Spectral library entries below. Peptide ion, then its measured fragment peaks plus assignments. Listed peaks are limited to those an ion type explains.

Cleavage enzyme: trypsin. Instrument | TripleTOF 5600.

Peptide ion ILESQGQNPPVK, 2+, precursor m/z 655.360
-----
199.180 (0.42) (a2)
227.174 (0.30) (b2)
246.180 (0.16) (y2)
440.289 (1.00) (y4)
590.302 (0.15) (y11-NH3(2+))
739.403 (0.62) (y7)
850.442 (0.15) (y8-NH3)
867.465 (0.23) (y8)
954.495 (0.88) (y9)
-----
ID confidence: high, 99%

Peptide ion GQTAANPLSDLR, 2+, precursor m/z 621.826
-----
269.124 (0.19) (b3-H2O)
288.205 (0.54) (y2)
340.159 (0.15) (b4-H2O)
358.173 (0.15) (b4)
411.202 (0.08) (b5-H2O)
429.215 (0.09) (b5)
490.260 (0.08) (y4)
525.252 (0.08) (b6-H2O)
683.380 (0.05) (y6-NH3)
700.398 (1.00) (y6)
814.440 (0.54) (y7)
867.464 (0.07) (y8-H2O)
885.484 (0.61) (y8)
956.516 (0.37) (y9)
1057.565 (0.60) (y10)
-----
ID confidence: high, 99%

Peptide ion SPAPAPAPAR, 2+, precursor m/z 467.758
-----
157.098 (0.13) (a2)
175.116 (0.08) (y1)
185.091 (0.08) (b2)
238.114 (0.07) (b3-H2O)
256.133 (0.34) (b3)
283.154 (0.12) (y6-NH3(2+))
343.206 (0.20) (y3)
424.217 (0.15) (b5)
494.277 (0.07) (y5-NH3)
511.298 (0.62) (y5)
582.333 (0.27) (y6)
662.362 (0.08) (y7-NH3)
679.384 (1.00) (y7)
750.424 (0.30) (y8)
760.404 (0.09) (b9)
-----
ID confidence: high, 99%

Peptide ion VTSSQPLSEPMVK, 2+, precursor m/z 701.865
-----
201.123 (0.10) (b2)
270.141 (0.10) (b3-H2O)
456.261 (0.09) (y4-H2O)
474.278 (0.44) (y4)
503.252 (0.10) (b5)
603.306 (0.09) (y5)
690.352 (0.10) (y6)
803.431 (0.16) (y7)
900.483 (1.00) (y8)
1115.565 (0.09) (y10)
1202.590 (0.16) (y11)
-----
ID confidence: high, 99%